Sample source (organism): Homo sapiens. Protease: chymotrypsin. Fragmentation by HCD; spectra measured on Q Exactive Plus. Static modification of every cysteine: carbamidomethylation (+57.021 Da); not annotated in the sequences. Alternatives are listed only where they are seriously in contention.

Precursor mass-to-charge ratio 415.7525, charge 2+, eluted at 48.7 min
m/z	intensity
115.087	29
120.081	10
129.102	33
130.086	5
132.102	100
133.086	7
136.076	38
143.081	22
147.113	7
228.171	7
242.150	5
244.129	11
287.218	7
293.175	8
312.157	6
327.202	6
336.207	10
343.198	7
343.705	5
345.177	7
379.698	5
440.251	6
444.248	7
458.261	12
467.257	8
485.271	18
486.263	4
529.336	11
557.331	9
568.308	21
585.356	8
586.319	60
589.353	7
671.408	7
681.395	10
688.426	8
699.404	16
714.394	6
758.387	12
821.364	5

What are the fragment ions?
- y1+ +L, 132.102
- y5+, 589.353
- y6+ +V, 688.426
- b2+ +AA, 143.081
- b3+ +V, 242.150
- b5+ +KD, 485.271
- b6+ +T, 586.319
- b7+ +I, 699.404
- b5-H2O+, 467.257
- b6-H2O+, 568.308
- b7-H2O+, 681.395
- a2+, 115.087
- a7+, 671.408
- internal VK, 228.171
- internal KD, 244.129
- internal VKD, 343.198
- internal KDT, 345.177
- internal VKDT, 444.248
- internal KDTI, 458.261

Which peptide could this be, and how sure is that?
AAVKDTIL
Reliability: very high, 99%

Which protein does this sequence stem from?
Guanine nucleotide-binding protein subunit alpha-11 (GNA11, P29992), residues 342 to 349; the same sequence is also encoded elsewhere (other genes: 2).

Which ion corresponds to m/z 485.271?
The peak at m/z 485.271 is assigned to b5+, which represents the first 5 residues (AAVKD), charge 1+.